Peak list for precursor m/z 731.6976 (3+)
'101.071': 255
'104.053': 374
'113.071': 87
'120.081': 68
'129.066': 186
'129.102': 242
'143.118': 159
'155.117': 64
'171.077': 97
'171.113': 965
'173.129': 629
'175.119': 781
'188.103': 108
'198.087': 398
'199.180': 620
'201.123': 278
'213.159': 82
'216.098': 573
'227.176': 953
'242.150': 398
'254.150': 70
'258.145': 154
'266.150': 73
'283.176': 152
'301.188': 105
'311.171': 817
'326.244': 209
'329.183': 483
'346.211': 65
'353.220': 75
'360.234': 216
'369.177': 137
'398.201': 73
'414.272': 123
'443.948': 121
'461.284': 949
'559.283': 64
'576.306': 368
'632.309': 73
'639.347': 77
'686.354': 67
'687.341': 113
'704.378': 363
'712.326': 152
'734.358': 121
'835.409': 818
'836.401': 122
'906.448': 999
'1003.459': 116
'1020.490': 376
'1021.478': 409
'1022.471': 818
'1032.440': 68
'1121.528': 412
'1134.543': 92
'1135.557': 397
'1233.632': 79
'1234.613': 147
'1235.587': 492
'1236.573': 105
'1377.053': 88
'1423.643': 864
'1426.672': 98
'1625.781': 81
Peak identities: 906.448 -> y8, 171.113 -> b2, 461.284 -> y4, 1423.643 -> y13, 835.409 -> y7, 311.171 -> b4-H2O, 175.119 -> y1, 173.129 -> internal-SI-CO, 216.098 -> internal-QS, 1235.587 -> y11, 329.183 -> b4, 198.087 -> internal-QS-H2O, 242.150 -> b3, 1020.490 -> y9, 104.053 -> immonium M, 576.306 -> y5, 201.123 -> internal-SI, 101.071 -> immonium Q, 360.234 -> y3, 129.066 -> internal-GA, 143.118 -> a2, 258.145 -> internal-SIG, 712.326 -> y13^2+, 1003.459 -> y9-NH3, 687.341 -> y6-NH3, 188.103 -> internal-QS-CO, 301.188 -> a4, 639.347 -> b7-H2O, 686.354 -> y6-H2O, 559.283 -> y5-NH3
Interpretation: IGASIQSIGMNTNAMQDTGKR
P(correct): 0.99
Backbone bonds with an ion: 12 of 20 | Residues the ladder does not order: I1-G2, I5-I8, G9-M10, N11-T12, M15-Q16, G19-K20

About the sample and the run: The sample: material: cell pellet. Proteolytic enzyme: trypsin. Data were collected on Q Exactive.